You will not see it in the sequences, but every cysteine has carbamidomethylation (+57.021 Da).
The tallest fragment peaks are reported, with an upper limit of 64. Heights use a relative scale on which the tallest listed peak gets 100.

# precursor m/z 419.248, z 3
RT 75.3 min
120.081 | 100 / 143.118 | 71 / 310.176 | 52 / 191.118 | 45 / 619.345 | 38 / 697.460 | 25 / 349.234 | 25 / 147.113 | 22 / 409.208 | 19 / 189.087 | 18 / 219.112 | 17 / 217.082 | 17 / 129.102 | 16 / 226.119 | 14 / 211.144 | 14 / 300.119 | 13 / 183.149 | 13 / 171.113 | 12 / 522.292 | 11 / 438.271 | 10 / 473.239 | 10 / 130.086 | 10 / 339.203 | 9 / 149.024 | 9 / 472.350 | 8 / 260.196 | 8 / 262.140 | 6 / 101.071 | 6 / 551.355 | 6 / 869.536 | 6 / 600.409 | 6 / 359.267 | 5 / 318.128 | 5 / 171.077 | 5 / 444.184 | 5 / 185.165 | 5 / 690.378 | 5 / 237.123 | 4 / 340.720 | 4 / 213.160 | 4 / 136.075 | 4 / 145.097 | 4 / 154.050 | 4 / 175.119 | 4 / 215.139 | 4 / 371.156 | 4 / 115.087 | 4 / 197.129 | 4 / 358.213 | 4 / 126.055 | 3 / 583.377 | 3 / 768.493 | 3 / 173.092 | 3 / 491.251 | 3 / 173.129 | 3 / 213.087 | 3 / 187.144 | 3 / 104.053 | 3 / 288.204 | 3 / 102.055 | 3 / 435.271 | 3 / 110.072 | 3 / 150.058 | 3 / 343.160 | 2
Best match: GISETAPQLVIK, 0.99
Chemical formula: C56H98N14O18
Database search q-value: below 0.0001
Source protein: Hypoxia up-regulated protein 1 (NEMVEDRAFT_v1g172038, A7SM46)
Protein positions: 249-260
Protein's organism: Nematostella vectensis
Observed mass: 1254.722 Da
Stretches of unproven order: G1-I2, S3-T5
Ion assignments: [(147.113, "y1"), (260.196, "y2"), (359.267, "y3"), (472.350, "y4"), (600.409, "y5"), (697.460, "y6"), (349.234, "y6²⁺"), (768.493, "y7"), (171.113, "b2"), (129.102, "y1-H2O"), (130.086, "y1-NH3"), (583.377, "y5-NH3"), (340.720, "y6-NH3²⁺"), (143.118, "a2"), (300.119, "int SET-H2O"), (318.128, "int SET"), (339.203, "int PQL"), (438.271, "int PQLV"), (551.355, "int PQLVI"), (101.071, "imm. Q"), (102.055, "imm. E")]

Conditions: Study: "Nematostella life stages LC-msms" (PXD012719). Source species: Nematostella vectensis. The digestion used trypsin. These are HCD spectra acquired on Q Exactive.